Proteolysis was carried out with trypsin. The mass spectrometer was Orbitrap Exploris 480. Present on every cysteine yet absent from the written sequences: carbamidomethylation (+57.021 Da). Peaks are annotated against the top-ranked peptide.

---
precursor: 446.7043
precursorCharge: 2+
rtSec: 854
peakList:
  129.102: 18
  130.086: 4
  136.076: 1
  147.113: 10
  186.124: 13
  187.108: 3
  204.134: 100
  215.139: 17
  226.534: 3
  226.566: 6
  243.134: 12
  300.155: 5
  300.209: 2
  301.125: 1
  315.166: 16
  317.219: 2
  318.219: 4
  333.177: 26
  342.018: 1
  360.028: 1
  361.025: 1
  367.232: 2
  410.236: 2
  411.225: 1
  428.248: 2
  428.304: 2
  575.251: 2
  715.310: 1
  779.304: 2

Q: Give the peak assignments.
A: 147.113 = y1+ +K; 204.134 = y2+ +G; 575.251 = y6+; 779.304 = y8+ +GM[+15.9949]; 129.102 = y1-H2O+; 130.086 = y1-NH3+; 186.124 = y2-H2O+; 187.108 = y2-NH3+

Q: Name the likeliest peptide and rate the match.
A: IGM[+15.9949]GPCGGK 0.98

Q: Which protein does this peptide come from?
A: Thioredoxin reductase (Ferpe_0870, H9UBU1), residues 550 to 558.

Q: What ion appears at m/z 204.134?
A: m/z 204.134 = y2+; the last 2 residues (GK), charge 1+.

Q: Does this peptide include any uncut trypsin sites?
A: None present.